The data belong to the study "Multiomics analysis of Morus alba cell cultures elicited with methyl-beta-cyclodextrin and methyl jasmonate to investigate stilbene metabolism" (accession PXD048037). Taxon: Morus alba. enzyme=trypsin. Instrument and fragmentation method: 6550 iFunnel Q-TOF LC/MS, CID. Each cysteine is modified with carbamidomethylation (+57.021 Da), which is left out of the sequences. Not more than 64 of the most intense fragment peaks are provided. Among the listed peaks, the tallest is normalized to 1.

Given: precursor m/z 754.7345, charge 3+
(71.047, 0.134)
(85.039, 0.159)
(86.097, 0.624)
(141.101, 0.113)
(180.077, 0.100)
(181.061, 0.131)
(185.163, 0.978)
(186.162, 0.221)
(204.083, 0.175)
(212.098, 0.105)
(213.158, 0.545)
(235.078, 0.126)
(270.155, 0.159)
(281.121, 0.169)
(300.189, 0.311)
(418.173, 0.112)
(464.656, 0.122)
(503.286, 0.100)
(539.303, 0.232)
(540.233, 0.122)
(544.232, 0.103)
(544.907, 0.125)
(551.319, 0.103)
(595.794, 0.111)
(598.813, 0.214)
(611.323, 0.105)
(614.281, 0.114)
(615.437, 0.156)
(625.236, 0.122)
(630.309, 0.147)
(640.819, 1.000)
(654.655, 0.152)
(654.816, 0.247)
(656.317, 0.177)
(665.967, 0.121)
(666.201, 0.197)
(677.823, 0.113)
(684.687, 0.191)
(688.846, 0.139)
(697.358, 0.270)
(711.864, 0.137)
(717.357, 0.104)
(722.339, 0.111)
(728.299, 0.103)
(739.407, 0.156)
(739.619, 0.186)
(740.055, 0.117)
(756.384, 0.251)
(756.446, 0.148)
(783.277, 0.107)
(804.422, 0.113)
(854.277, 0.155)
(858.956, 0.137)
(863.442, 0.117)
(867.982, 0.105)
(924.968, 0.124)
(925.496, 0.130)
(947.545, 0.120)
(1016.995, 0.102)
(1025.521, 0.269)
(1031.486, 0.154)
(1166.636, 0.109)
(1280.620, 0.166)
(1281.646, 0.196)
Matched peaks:
ion	m/z
y5	539.303
y5^2	270.155
y7	739.407
y12	1280.620
y12^2	640.819
y13^2	697.358
y17^2	924.968
y19^2	1025.521
b2	213.158
b3	300.189
b7	756.384
y13-NH3^2	688.846
y16-NH3^2	858.956
y19-NH3^2	1016.995
a2	185.163
L/I immonium	86.097
Assignment: LVSNS[+27.9949]QVILPNSENTVGGHLR
Confidence: 35%
Precursor neutral mass: 2261.182 Da